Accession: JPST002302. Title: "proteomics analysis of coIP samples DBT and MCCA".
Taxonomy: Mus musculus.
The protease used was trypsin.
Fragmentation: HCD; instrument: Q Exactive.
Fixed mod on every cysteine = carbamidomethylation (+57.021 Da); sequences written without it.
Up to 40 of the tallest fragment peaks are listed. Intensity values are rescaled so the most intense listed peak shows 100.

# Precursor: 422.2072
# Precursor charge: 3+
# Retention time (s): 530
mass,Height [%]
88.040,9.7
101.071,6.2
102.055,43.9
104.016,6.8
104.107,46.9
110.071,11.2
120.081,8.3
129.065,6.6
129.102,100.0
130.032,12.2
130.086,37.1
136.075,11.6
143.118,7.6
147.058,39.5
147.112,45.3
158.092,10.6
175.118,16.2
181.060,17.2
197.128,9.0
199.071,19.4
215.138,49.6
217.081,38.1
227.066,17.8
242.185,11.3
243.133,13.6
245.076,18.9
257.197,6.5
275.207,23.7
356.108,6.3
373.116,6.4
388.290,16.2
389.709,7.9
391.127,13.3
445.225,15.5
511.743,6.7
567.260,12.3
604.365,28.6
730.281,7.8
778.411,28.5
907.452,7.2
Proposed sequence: LEDECTELKK (very strong)
Elemental formula: C52H89N13O21S | Calculated monoisotopic mass: 1263.6017 Da | Precursor error: -1.5 ppm | Share of listed intensity explained: 55% | Backbone bonds with an ion: 6 of 9 | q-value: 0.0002 | Protein match: Myosin-7B (Myh7b, A2AQP0) | Order not shown by the fragments: L1-E2, C5-E7
Identified fragments: [(129.102, "y1-H2O"), (215.138, "a2"), (147.112, "y1"), (102.055, "E immonium"), (130.086, "y1-NH3"), (778.411, "y6"), (275.207, "y2"), (388.290, "y3"), (445.225, "y7-H2O(2+)"), (243.133, "b2"), (391.127, "int ECT"), (567.260, "y9-H2O(2+)"), (88.040, "D immonium"), (389.709, "y6(2+)"), (907.452, "y7"), (511.743, "y8(2+)"), (257.197, "y2-H2O"), (373.116, "int ECT-H2O")]